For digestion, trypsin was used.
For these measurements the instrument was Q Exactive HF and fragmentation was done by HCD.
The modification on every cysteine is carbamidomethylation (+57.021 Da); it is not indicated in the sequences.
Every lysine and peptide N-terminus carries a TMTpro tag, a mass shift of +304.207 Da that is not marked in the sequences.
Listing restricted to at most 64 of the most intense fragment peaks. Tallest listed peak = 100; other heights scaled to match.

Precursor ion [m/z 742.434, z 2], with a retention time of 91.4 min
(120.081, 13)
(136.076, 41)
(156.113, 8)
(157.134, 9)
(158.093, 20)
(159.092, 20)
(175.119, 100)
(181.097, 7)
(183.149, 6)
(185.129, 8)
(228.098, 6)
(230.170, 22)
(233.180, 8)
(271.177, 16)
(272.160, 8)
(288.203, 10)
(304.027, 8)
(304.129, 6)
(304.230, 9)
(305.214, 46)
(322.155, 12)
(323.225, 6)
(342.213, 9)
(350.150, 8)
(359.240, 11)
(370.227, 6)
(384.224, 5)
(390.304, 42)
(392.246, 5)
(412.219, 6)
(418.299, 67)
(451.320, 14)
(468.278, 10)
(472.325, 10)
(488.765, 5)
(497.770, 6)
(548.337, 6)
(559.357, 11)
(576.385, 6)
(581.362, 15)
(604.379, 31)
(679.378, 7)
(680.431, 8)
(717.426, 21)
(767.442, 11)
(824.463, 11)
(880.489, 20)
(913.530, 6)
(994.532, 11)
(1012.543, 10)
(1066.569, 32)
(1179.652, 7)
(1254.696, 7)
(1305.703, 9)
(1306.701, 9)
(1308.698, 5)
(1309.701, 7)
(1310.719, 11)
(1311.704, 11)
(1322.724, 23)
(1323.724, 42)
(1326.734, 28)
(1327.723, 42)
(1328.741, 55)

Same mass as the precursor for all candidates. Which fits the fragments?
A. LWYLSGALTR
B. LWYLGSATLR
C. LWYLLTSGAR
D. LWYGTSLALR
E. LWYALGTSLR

D
b and y ions with a match: 7 for A, 8 for B, 7 for C, 13 for D and 8 for E.

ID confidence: firm, 99%
Peak labels: 136.076 [imm(Y)] | 157.134 [int. LA-CO] | 158.093 [y1-NH3+] | 159.092 [imm(W)] | 175.119 [y1+] | 185.129 [int. LA] | 271.177 [y2-NH3+] | 272.160 [int. SLA] | 288.203 [y2+] | 305.214 [tag ion] | 322.155 [int. WY-CO] | 342.213 [y3-NH3+] | 350.150 [int. WY] | 359.240 [y3+] | 390.304 [a1+] | 418.299 [b1+] | 472.325 [y4+] | 559.357 [y5+] | 576.385 [a2+] | 604.379 [b2+] | 717.426 [y7+] | 767.442 [b3+] | 824.463 [b4+] | 880.489 [y8+] | 994.532 [b6-H2O+] | 1012.543 [b6+] | 1066.569 [y9+]